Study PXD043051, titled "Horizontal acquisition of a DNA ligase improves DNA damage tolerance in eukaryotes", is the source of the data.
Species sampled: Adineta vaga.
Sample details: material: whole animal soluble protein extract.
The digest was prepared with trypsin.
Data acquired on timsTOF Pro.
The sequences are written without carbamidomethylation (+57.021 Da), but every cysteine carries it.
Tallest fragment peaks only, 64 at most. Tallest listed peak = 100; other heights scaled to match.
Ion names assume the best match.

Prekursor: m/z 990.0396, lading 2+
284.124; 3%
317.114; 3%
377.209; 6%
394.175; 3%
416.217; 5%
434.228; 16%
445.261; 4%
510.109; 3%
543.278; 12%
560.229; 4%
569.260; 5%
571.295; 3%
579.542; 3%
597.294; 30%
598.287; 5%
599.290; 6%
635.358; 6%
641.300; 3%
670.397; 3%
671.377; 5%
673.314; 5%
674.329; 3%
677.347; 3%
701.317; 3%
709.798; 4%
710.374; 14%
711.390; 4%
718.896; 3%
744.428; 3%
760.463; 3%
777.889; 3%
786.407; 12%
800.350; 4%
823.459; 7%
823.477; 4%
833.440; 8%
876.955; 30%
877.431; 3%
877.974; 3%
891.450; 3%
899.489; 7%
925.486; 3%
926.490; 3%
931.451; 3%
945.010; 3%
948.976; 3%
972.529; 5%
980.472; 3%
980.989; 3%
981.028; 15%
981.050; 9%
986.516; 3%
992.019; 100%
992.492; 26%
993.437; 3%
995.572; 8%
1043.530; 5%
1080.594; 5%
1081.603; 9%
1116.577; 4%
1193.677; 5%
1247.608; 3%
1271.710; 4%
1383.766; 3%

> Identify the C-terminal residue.
Lysine (K).

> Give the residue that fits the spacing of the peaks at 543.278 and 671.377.
gap=128.099; residue=lysine (K); residue mass=128.095

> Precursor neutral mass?
Evaluating 2 × (m/z − 1.00728) gives 1978.065 Da.

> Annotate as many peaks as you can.
377.209,y3
434.228,y4
597.294,y5
710.374,y6
823.459,y7
1080.594,y10
1193.677,y11
718.896,y13²⁺
833.440,y15²⁺
876.955,y16²⁺
543.278,b5
671.377,b6
786.407,b7
899.489,b8
986.516,b9
1043.530,b10
635.358,b12²⁺
416.217,y4-H2O
981.028,precursor-H2O²⁺

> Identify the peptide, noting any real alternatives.
IISNDKDLSGIILYGTEK, 0.99

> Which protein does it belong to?
Purine nucleoside phosphorylase (EDS130_LOCUS13182, A0A814EJI6, Adineta ricciae), residues 87 to 104; it is shared, with other genes numbering 9.

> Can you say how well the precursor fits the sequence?
That is an error of +1.2 ppm, since the calculated m/z is 990.0384.

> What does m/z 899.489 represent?
The m/z 899.489 peak is b8, meaning the first 8 residues (IISNDKDL), charge 1+.

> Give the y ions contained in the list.
y3, y4, y5, y6, y7, y10, y11, y13, y15 and y16.